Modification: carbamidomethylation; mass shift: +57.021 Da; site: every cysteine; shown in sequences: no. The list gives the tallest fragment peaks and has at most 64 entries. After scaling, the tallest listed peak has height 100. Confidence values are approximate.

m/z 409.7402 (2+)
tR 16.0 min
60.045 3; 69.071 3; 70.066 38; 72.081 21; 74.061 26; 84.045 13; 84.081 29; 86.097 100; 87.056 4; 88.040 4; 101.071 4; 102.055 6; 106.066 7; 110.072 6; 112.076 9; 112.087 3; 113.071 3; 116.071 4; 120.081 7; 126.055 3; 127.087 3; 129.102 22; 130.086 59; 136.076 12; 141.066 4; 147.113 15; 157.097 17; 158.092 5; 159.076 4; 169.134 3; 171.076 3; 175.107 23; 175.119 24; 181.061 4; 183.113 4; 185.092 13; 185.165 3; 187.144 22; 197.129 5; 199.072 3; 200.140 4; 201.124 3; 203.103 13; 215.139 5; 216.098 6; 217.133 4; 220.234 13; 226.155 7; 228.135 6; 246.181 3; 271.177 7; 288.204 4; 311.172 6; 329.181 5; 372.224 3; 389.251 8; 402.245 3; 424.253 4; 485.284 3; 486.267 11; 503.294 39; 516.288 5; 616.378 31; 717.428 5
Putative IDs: {"TTINTIR": "very strong, 99%"}
Modified residues: none; Molecular formula: C34H63N11O12; Monoisotopic mass: 817.4658 Da; Bond coverage: 6 of 6; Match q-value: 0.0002; Protein: Rhoptry neck protein 3 (PF3D7_1252100, Q8I4R5); Protein positions: 656-662; Protein's organism: Plasmodium falciparum; Measured neutral mass: 817.466 Da; Order taken from the database: none
Fragment annotation:
- y_1+, 175.119
- y_2+, 288.204
- y_3+, 389.251
- y_4+, 503.294
- y_5+, 616.378
- y_6+, 717.428
- b_2+, 203.103
- y_1-NH3+, 158.092
- y_2-NH3+, 271.177
- y_3-NH3+, 372.224
- y_4-H2O+, 485.284
- y_4-NH3+, 486.267
- b_2-H2O+, 185.092
- a_1+, 74.061
- a_2+, 175.107
- TI-CO internal, 187.144
- TI-H2O internal, 197.129
- IN-CO internal, 200.140
- TI internal, 215.139
- NT internal, 216.098
- IN internal, 228.135
- TIN-H2O internal, 311.172
- TIN internal, 329.181
- L/I immonium, 86.097
- N immonium, 87.056
- R-NH3 immonium, 112.087

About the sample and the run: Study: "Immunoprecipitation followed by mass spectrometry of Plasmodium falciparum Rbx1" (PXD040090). The sample was obtained from Plasmodium falciparum 3D7. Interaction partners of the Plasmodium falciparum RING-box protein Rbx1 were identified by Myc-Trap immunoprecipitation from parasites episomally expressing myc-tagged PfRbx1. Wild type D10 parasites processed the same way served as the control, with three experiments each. Proteins were digested with trypsin. Tandem mass spectra were obtained on Q Exactive HF by means of HCD fragmentation.